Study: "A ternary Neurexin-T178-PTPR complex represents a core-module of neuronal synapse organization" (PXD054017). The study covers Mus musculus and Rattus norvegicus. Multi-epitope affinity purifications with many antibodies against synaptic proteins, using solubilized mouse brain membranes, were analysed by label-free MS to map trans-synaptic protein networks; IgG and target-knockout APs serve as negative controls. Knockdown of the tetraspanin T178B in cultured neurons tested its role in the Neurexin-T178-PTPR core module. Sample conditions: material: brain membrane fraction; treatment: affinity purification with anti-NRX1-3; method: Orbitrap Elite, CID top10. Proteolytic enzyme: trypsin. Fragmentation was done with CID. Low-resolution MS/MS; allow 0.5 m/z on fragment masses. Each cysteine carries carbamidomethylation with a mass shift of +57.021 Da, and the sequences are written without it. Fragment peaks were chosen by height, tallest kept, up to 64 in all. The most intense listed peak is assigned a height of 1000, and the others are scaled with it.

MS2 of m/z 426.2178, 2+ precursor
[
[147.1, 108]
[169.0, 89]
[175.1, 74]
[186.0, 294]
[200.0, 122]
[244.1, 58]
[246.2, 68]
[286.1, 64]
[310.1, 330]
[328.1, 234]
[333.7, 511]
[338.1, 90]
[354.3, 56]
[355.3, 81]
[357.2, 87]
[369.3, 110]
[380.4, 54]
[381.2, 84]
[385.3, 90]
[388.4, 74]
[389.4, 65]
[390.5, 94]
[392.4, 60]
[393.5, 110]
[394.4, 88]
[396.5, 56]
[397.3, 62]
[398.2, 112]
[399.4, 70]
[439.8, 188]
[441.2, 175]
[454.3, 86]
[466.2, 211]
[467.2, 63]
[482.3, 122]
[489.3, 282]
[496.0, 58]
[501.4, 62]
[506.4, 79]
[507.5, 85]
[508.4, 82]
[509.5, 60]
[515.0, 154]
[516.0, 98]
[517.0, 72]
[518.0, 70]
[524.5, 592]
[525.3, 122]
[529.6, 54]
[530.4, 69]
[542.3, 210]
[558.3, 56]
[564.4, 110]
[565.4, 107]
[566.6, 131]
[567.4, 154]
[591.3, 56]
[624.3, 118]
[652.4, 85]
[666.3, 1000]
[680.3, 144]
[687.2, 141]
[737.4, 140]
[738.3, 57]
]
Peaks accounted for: none made
Matches: unassigned
Observed mass: 850.421 Da